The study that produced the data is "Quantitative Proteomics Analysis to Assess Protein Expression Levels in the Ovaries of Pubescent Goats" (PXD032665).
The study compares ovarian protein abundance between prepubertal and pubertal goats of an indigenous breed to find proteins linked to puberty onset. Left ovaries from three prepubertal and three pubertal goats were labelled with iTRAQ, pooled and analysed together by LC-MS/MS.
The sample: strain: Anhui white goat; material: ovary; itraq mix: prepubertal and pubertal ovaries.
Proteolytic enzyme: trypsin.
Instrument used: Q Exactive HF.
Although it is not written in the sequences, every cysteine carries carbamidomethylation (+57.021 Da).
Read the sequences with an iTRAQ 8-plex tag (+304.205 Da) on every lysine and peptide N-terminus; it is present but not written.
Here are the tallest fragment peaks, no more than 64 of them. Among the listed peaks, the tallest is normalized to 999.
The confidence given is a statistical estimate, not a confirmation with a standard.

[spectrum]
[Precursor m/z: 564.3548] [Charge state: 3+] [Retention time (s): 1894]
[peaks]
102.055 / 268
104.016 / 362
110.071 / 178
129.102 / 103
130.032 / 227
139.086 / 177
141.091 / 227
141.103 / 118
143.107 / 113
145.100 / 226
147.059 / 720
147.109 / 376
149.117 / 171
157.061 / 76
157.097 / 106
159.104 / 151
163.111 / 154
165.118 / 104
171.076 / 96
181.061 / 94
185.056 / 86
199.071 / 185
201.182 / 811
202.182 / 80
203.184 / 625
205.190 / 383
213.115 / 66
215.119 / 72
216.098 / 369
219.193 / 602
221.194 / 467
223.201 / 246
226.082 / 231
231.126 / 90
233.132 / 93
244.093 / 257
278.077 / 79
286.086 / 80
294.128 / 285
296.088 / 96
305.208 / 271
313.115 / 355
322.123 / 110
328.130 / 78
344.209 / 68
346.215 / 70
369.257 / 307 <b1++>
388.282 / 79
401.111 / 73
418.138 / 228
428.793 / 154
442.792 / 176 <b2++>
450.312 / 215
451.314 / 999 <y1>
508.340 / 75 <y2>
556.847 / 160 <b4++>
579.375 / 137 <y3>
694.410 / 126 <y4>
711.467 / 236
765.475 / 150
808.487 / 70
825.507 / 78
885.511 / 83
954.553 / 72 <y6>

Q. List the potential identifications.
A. KFLDAGK (prob. 99%)

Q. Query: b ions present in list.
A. b1, b2 and b4.